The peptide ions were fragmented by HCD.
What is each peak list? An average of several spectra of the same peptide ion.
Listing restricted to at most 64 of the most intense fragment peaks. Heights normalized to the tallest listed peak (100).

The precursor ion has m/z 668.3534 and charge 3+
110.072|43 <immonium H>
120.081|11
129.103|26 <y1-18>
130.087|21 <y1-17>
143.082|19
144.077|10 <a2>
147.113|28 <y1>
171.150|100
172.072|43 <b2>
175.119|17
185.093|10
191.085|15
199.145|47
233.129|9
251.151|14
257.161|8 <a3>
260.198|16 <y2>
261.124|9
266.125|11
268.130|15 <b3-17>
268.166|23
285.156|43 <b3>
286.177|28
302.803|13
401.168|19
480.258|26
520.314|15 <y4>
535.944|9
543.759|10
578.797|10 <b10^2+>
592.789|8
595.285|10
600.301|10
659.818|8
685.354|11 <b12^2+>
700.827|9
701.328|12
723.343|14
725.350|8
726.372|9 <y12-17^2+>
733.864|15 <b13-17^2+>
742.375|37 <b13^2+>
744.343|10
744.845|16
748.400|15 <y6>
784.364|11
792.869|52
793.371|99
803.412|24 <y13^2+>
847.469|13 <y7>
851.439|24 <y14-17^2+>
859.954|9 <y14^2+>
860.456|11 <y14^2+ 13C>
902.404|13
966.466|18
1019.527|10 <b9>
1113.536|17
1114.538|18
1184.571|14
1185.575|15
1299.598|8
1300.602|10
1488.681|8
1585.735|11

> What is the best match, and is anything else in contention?
* NGIIHQLNEHVNNPYIK (confident, 99%)

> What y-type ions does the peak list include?
y1, y2, y4, y6, y7, y13 and y14.

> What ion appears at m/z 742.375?
m/z 742.375: b13^2+, the first 13 residues (NGIIHQLNEHVNN), charge 2+.

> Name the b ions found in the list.
b2, b3, b9, b10, b12 and b13.